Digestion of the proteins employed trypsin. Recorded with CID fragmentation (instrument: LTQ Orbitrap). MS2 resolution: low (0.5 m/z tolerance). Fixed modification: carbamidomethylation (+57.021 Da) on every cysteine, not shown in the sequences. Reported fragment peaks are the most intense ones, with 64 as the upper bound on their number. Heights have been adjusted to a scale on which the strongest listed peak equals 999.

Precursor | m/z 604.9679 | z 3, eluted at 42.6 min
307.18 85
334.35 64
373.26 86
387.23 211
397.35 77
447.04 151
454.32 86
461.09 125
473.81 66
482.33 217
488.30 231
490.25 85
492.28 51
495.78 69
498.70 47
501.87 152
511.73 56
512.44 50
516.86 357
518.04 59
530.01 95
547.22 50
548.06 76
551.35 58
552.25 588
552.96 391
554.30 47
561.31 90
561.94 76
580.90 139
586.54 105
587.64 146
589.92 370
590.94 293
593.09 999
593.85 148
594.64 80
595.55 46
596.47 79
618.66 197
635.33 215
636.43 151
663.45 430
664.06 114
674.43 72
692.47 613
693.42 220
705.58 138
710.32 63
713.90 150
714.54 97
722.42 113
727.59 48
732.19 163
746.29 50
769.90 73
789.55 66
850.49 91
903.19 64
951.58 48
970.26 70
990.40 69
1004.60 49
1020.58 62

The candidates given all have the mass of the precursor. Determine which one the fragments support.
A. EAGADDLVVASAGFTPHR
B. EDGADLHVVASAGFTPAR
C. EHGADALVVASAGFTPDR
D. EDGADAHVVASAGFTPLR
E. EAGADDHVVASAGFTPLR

C - EHGADALVVASAGFTPDR.

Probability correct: 0.99
Peak labels:
* 387.23 = y3+
* 397.35 = b8++
* 447.04 = b9++
* 482.33 = b10++
* 488.30 = y4+
* 492.28 = b5-H2O+
* 501.87 = y10-H2O++
* 516.86 = b11-H2O++
* 551.35 = y11-H2O++
* 561.31 = b12++
* 580.90 = b13-H2O++
* 589.92 = b13++
* 635.33 = y5+
* 663.45 = b14++
* 674.43 = y6-H2O+
* 692.47 = y6+
* 693.42 = y6+ iso1
* 713.90 = b15++
* 850.49 = y8+
* 1020.58 = y10+